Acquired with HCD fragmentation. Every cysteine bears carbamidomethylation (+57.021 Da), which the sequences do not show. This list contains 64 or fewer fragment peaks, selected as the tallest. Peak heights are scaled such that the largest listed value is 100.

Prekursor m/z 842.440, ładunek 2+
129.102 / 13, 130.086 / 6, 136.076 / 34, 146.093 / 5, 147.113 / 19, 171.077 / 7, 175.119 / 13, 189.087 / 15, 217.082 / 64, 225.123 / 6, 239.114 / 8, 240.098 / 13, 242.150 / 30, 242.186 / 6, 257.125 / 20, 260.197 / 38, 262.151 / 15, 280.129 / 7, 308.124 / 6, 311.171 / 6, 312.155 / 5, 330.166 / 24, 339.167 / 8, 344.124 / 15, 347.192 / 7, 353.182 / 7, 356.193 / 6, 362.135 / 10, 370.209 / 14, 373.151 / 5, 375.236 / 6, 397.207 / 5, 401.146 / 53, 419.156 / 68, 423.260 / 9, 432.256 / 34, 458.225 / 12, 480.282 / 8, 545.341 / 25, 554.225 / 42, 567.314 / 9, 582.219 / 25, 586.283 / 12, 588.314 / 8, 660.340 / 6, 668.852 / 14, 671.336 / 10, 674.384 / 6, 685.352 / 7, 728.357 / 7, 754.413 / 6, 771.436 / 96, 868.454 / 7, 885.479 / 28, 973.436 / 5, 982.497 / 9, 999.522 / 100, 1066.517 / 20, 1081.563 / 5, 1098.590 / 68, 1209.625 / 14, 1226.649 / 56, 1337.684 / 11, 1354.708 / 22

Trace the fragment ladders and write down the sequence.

The precursor m/z of 842.440 at charge 2+ translates to a neutral mass of 1682.865 Da.

Beginning at water plus a proton (19.018), read the y ions from the C-terminus:
y1 175.119: +156.101 = R
y2 262.151: +87.032 = S
y3 375.236: +113.085 = L/I
y4 432.256: +57.020 = G
y5 545.341: +113.085 = L/I
y6 674.384: +129.043 = E
y7 771.436: +97.052 = P
y8 885.479: +114.043 = N
y9 999.522: +114.043 = N
y10 1098.590: +99.068 = V
y11 1226.649: +128.059 = Q
y12 1354.708: +128.059 = Q
Delta mass, final y ion to intact peptide (MH+): 329.16 = a gap (residues unknown)

b-ion series, N-terminus onward, starting at 1.007 (a proton):
b2 217.082: +216.075 = tentatively D + T, or E + S, order unknown
b3 330.166: +113.084 = L/I
b4 458.225: +128.059 = Q
b5 586.283: +128.058 = Q
b6 685.352: +99.069 = V

That gives (216.075 Da)LQQVNNPELGLSR; these steps do not settle the rest. Mass does not tell L from I, so L stands for either.

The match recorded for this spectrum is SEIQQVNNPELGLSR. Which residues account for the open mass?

SE weighs 216.075, for the gap of 216.075.
Its calculated mass is 1682.859 Da, and the precursor gives 1682.865.

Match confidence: 0.99
Peak annotations:
- y1+, 175.119
- y2+, 262.151
- y3+, 375.236
- y4+, 432.256
- y5+, 545.341
- y6+, 674.384
- y7+, 771.436
- y8+, 885.479
- y9+, 999.522
- y10+, 1098.590
- y11+, 1226.649
- y12+, 1354.708
- b2+, 217.082
- b3+, 330.166
- b4+, 458.225
- b5+, 586.283
- b6+, 685.352
- y7-NH3+, 754.413
- y8-NH3+, 868.454
- y9-NH3+, 982.497
- y10-NH3+, 1081.563
- y11-NH3+, 1209.625
- y12-NH3+, 1337.684
- y12-H2O++, 668.852
- b3-H2O+, 312.155
- a2+, 189.087
- internal-IQ, 242.150
- internal-QQ, 257.125
- internal-QQV, 356.193
- internal-IQQ, 370.209
- internal-PELG, 397.207